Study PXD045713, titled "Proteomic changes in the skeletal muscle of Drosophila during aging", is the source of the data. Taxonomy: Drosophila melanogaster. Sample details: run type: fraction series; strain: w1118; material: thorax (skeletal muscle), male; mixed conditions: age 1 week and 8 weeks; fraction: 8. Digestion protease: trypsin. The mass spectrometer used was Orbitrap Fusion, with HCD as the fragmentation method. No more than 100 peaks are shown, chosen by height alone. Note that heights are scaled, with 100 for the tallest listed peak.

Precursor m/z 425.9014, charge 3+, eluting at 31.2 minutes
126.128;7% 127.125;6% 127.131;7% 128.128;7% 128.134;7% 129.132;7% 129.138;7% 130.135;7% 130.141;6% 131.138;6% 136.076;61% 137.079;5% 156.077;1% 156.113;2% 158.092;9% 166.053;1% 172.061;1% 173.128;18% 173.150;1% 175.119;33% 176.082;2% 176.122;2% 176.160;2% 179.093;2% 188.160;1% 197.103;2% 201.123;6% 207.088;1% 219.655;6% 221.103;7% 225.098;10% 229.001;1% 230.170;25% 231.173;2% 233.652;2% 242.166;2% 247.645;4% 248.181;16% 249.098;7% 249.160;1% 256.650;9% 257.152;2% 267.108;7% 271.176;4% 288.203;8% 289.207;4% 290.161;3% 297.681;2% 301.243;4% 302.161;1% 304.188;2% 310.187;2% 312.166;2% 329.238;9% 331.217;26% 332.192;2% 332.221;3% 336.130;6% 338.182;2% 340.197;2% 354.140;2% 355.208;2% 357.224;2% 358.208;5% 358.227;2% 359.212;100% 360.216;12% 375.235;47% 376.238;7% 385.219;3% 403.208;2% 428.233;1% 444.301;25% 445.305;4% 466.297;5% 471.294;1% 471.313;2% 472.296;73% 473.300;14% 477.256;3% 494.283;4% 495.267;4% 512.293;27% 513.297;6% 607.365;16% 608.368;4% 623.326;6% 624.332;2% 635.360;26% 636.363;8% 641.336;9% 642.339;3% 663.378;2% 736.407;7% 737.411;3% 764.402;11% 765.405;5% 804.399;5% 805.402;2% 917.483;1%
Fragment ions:
  175.119 y1
  288.203 y2
  375.235 y3
  512.293 y4
  256.650 y4 2+
  641.336 y5
  804.399 y6
  917.483 y7
  359.212 b1
  472.296 b2
  635.360 b3
  764.402 b4
  158.092 y1-NH3
  271.176 y2-NH3
  357.224 y3-H2O
  358.208 y3-NH3
  494.283 y4-H2O
  495.267 y4-NH3
  247.645 y4-H2O 2+
  623.326 y5-H2O
  312.166 y5-H2O 2+
  331.217 a1
  444.301 a2
  607.365 a3
  736.407 a4
  173.128 internal-SL-CO
  197.103 internal-HS-CO
  201.123 internal-SL
  207.088 internal-HS-H2O
  225.098 internal-HS
  249.098 internal-EH-H2O
  267.108 internal-EH
  336.130 internal-EHS-H2O
  338.182 internal-HSL
  354.140 internal-EHS
  136.076 immonium Y
  230.170 intact tag
  126.128 reporter ion
  127.125 reporter ion
  127.131 reporter ion
  128.128 reporter ion
  128.134 reporter ion
  129.132 reporter ion
  129.138 reporter ion
  130.135 reporter ion
  130.141 reporter ion
  131.138 reporter ion
  137.079 immonium Y isotope
  176.122 y1 isotope
  231.173 intact tag isotope
  257.152 y4 2+ isotope
  332.221 a1 isotope
  360.216 b1 isotope
  376.238 y3 isotope
  445.305 a2 isotope
  473.300 b2 isotope
  513.297 y4 isotope
  608.368 a3 isotope
  624.332 y5-H2O isotope
  636.363 b3 isotope
  642.339 y5 isotope
  737.411 a4 isotope
  765.405 b4 isotope
  805.402 y6 isotope
Peptide call: [+229.1629]-ELYEHSLR (prob. 0.99)
Formula: C54[13C]4H91N14[15N]O17 | Precursor error: +0.1 ppm | Explained intensity: 88% | Bond coverage: 7 of 7 | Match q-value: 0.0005 | From protein: Acyl-coenzyme A oxidase 1 (Acox1, Q7KML2) | Position in protein: 64-71 | Species: Drosophila melanogaster